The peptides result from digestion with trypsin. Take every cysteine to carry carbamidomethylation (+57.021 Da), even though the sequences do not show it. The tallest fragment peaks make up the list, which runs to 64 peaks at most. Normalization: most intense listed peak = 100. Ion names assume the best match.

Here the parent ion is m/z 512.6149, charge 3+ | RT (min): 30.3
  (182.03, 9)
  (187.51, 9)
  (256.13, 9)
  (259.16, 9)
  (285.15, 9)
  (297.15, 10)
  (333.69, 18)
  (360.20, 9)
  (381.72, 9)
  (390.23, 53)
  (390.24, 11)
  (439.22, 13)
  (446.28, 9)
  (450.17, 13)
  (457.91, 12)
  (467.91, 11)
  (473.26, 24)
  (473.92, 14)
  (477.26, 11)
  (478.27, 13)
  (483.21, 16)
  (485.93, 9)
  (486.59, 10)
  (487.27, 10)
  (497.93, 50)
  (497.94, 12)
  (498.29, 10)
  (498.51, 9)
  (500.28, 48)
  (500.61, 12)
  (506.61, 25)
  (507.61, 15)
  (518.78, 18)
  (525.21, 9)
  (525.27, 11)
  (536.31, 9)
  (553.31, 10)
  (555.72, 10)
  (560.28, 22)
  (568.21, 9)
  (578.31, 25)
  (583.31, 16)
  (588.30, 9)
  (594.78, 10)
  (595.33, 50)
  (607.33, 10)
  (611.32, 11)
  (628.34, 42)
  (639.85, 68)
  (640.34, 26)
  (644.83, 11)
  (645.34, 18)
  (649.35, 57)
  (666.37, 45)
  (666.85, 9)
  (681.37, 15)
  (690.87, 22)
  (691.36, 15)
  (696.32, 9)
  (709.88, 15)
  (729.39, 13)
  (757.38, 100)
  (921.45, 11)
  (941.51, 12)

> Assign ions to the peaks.
333.69 [y5 2+] | 390.23 [y6 2+] | 477.26 [y3-NH3] | 500.28 [b4] | 506.61 [parent-H2O 3+] | 518.78 [y8 2+] | 578.31 [y4-NH3] | 583.31 [y9 2+] | 595.33 [y4] | 611.32 [b5-NH3] | 628.34 [b5] | 639.85 [y10 2+] | 649.35 [y5-NH3] | 666.37 [y5] | 681.37 [b11 2+] | 729.39 [a6] | 757.38 [b6] | 941.51 [b8]

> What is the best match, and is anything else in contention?
1. TRLEQEIATYRR 99%

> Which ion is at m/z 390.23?
The ion at m/z 390.23 is y6 2+, corresponding to the last 6 residues (IATYRR), charge 2+.

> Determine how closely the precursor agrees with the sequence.
Referenced to the computed m/z of 512.6145, the error is +0.8 ppm.

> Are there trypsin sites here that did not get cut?
Missed after R2 and R11; count 2.